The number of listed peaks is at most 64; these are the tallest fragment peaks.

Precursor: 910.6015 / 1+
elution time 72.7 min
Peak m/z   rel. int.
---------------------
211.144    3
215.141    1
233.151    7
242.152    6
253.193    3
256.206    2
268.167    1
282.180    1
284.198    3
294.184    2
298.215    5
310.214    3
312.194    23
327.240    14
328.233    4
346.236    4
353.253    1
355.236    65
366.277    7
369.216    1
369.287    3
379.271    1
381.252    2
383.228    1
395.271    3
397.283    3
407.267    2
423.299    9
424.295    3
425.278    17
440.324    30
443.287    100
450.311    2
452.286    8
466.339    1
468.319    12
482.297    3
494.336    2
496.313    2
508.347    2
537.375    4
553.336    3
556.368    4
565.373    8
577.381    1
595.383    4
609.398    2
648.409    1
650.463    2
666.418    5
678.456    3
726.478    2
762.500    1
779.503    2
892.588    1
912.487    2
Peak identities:
233.15 y2
346.24 y3
443.29 y4
556.37 y5
726.48 y7
298.22 b3
355.24 b4
468.32 b5
565.37 b6
678.46 b7
779.50 b8
215.14 y2-H2O
425.28 y4-H2O
595.38 y6-H2O
450.31 b5-H2O
327.24 a4
440.32 a5
537.38 a6
650.46 a7
892.59 precursor-H2O
211.14 int(IP)
268.17 int(GIP)
284.20 int(LLG)
294.18 int(PLT-H2O)
312.19 int(PLT)
381.25 int(LGIP)
397.28 int(LLGI)
Proposed peptides:
1) ALLGIPLTL (confidence 99%)
PTMs: none; Calculated monoisotopic mass: 909.5899 Da; Error: +4.7 ppm; Backbone bonds with an ion: 7 of 8; Observed mass: 909.594 Da; Stretches of unproven order: A1-L2

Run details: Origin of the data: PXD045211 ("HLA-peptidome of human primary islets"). The sample analysed here came from Homo sapiens. Measurement was carried out with no protease digestion. Spectra from timsTOF SCP.